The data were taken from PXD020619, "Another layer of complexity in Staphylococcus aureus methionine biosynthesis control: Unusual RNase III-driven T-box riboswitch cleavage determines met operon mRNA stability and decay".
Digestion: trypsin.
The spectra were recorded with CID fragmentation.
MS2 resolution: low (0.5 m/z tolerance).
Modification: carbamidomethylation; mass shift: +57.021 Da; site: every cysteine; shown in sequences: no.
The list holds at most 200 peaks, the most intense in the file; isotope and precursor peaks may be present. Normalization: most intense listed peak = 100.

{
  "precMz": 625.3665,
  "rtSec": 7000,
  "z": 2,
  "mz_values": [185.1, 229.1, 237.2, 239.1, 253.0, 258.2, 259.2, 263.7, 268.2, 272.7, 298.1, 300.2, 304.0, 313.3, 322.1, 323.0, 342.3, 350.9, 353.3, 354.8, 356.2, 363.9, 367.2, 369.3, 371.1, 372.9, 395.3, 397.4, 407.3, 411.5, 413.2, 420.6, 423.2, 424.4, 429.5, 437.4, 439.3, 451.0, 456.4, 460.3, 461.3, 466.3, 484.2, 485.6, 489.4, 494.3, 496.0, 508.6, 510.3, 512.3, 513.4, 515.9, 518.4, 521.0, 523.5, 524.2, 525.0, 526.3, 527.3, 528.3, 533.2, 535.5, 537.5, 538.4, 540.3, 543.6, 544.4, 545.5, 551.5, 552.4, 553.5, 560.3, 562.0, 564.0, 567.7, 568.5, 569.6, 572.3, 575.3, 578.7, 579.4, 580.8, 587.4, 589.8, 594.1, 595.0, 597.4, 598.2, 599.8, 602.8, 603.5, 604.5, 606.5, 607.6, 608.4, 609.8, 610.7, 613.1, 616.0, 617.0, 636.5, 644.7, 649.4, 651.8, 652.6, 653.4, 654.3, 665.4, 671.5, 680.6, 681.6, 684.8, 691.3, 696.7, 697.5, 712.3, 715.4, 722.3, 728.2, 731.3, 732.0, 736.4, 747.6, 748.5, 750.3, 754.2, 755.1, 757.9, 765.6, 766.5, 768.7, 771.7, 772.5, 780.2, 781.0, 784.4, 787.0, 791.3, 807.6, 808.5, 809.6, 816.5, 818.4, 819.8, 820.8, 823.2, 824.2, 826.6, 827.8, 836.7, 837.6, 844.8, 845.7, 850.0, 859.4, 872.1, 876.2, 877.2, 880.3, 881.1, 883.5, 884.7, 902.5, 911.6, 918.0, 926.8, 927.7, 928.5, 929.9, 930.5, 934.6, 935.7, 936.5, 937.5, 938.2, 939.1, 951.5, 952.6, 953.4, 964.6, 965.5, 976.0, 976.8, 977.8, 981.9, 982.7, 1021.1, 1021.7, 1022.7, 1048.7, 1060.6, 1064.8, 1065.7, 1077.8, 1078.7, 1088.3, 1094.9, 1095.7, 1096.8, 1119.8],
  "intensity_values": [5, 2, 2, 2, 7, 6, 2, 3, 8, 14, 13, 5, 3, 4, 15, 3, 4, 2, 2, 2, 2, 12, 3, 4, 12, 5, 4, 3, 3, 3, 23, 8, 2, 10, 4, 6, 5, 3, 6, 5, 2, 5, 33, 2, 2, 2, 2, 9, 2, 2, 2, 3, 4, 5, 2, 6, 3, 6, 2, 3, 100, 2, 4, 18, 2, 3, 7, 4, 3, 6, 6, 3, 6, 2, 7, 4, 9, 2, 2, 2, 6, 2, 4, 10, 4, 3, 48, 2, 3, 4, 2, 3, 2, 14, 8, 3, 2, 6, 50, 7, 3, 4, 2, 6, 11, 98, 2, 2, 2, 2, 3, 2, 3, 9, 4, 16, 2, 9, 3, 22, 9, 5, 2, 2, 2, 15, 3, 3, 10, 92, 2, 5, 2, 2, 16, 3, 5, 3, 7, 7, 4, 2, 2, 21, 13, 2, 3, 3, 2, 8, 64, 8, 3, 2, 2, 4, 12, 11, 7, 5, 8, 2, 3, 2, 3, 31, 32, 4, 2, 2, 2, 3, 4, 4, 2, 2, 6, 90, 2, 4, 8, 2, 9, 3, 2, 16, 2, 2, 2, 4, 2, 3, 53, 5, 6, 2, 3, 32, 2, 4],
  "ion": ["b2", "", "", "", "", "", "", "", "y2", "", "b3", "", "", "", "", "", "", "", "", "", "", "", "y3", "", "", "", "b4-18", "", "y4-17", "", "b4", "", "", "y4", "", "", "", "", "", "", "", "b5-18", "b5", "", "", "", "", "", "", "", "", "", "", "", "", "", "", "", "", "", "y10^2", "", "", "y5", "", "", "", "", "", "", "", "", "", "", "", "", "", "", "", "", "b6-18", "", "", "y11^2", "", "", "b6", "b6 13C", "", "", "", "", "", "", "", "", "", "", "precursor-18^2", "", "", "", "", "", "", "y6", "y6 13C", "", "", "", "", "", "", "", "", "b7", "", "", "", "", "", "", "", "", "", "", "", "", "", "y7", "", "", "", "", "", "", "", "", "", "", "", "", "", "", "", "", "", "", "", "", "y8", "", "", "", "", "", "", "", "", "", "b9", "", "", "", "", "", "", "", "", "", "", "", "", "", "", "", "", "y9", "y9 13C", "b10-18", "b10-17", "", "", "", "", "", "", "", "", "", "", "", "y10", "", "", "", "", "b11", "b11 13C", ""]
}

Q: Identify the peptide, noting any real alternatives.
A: ALLDALDNGVIK(+8.01) - secure

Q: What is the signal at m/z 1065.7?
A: Identity of m/z 1065.7: y10 - the last 10 residues (LDALDNGVIK), charge 1+.

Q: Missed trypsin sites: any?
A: Missed sites: 0.